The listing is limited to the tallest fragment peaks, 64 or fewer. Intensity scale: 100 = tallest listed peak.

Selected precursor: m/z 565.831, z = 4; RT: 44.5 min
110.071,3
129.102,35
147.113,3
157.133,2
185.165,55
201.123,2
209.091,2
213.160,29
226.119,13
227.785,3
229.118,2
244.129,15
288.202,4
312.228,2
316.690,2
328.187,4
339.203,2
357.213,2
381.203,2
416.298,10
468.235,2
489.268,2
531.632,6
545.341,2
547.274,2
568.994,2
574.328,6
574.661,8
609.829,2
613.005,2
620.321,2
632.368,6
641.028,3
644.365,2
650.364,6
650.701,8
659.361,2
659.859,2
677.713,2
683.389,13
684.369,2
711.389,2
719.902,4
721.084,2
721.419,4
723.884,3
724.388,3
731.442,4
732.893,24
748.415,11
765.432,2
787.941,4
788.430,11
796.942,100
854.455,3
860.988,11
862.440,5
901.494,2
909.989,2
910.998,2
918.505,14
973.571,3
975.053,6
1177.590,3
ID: VLVLDKPGPPRDLEVSEIRK
ID confidence: 0.99
Modified residues: none | Chemical formula: C101H174N28O30 | Calculated mass: 2259.2951 Da | Bonds covered: 14 of 19 | Taxon: Mus musculus
Peak identities:
129.102	y(1)-H2O
147.113	y(1)
185.165	a(2)
201.123	int. LD-CO
213.160	b(2)
229.118	int. LD
244.129	int. DK
312.228	b(3)
316.690	y(5) 2+
328.187	int. VLD
357.213	int. LDK
416.298	y(3)
531.632	y(14) 3+
545.341	y(4)
574.328	y(15) 3+
574.661	y(15) 3+ 13C
632.368	y(5)
650.364	y(17) 3+
650.701	y(17) 3+ 13C
683.389	y(18) 3+
711.389	y(12)-NH3 2+
719.902	y(12) 2+
721.084	y(19) 3+
721.419	y(19) 3+ 13C
731.442	y(6)
748.415	y(13) 2+
765.432	b(14) 2+
787.941	y(14)-H2O 2+
788.430	y(14)-NH3 2+
796.942	y(14) 2+
860.988	y(15) 2+
909.989	y(16)-NH3 2+
918.505	y(16) 2+
973.571	y(8)
975.053	y(17) 2+

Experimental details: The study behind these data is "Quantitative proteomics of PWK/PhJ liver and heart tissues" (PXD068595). Species of origin: Mus musculus. Study of the PWK/PhJ mouse as a model of diet-induced steatohepatitis with cardiac dysfunction. Male and female mice housed at thermoneutral or room temperature were fed chow or Western diet, and liver and heart tissues were profiled by label-free proteomics. Protein cleavage by trypsin. Acquired on Orbitrap Exploris 480 with HCD.